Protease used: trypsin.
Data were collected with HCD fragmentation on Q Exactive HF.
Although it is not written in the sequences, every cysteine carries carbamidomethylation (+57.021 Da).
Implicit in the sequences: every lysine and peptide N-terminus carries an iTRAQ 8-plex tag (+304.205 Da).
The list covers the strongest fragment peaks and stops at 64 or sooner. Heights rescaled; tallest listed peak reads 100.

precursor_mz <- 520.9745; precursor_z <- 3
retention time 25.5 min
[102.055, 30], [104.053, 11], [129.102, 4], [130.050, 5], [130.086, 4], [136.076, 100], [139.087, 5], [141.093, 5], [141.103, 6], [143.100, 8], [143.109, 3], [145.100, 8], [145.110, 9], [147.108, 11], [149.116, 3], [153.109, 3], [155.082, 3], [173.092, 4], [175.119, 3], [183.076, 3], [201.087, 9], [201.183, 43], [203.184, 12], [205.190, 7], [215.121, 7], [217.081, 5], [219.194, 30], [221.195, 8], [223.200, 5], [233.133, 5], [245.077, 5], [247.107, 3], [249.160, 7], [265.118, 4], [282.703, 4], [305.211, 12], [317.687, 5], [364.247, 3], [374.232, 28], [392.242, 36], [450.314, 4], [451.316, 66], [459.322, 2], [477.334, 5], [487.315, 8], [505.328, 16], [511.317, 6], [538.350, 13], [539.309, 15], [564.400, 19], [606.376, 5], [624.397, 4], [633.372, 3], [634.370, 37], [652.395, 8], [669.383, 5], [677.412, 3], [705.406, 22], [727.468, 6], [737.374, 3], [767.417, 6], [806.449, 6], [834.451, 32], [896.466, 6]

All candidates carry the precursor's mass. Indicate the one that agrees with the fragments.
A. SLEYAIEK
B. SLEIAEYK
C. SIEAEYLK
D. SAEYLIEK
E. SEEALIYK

Candidate C.

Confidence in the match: 0.99
Explained peaks:
102.055 → immonium E
136.076 → immonium Y
173.092 → internal-EA-CO
183.076 → internal-EA-H2O
201.087 → internal-EA
282.703 → y2 2+
305.211 → intact tag
364.247 → a1
392.242 → b1
451.316 → y1
477.334 → a2
487.315 → b2-H2O
505.328 → b2
564.400 → y2
606.376 → a3
634.370 → b3
677.412 → a4
705.406 → b4
727.468 → y3
806.449 → a5
834.451 → b5